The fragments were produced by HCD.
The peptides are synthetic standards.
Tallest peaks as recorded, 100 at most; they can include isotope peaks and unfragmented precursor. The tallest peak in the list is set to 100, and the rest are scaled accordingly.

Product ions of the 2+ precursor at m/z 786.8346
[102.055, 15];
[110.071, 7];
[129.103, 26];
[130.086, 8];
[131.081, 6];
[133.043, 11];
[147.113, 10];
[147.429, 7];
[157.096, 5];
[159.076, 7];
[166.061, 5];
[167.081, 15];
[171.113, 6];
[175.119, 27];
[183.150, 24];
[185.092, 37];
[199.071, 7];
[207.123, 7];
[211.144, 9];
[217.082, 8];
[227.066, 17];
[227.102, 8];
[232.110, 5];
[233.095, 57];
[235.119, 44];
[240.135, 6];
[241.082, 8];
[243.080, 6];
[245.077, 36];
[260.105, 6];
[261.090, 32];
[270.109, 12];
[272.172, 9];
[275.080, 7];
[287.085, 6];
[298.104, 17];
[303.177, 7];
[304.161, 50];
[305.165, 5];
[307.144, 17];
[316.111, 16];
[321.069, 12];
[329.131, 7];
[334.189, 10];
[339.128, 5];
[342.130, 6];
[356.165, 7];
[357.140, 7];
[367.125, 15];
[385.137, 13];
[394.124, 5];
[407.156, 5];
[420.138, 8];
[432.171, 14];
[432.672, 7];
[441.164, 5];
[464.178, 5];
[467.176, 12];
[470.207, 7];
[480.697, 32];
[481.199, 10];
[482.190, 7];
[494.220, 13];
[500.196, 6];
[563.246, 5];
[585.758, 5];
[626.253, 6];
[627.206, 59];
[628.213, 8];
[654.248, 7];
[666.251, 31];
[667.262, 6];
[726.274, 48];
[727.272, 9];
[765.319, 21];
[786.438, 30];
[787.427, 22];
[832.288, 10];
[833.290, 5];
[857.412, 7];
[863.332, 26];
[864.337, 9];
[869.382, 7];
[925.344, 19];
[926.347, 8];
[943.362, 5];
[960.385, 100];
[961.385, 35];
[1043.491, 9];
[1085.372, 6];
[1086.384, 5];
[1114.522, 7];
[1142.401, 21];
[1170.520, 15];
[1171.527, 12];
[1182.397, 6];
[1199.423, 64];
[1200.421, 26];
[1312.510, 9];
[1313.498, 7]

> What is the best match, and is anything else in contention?
EDASPLPHVC(+57.02)C(+57.02)C(+57.02)K, firm

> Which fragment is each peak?
960.385: y7; 627.206: y4; 726.274: y5; 245.077: b2; 961.385: y7 13C; 480.697: y7²⁺; 129.103: y1-H2O; 863.332: y6; 298.104: b3-H2O; 307.144: y2; 227.066: b2-H2O; 316.111: b3; 1170.520: y9; 102.055: a1; 432.171: y6²⁺; 494.220: int. PHVC(+57.02); 385.137: b4-H2O; 1171.527: y9 13C; 467.176: y3; 133.043: immonium C(cam); 147.113: y1; 334.189: int. PHV; 481.199: y7²⁺ 13C; 727.272: y5 13C; 864.337: y6 13C; 130.086: y1-NH3; 217.082: a2; 628.213: y4 13C; 420.138: int. VC(+57.02)C(+57.02); 110.071: immonium H; 482.190: b5-H2O; 654.248: int. PHVC(+57.02)C(+57.02); 432.672: y6²⁺ 13C; 500.196: b5; 585.758: y9²⁺; 943.362: y7-NH3

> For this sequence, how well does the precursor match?
Using the theoretical m/z of 786.8338, one obtains an error of +1.0 ppm.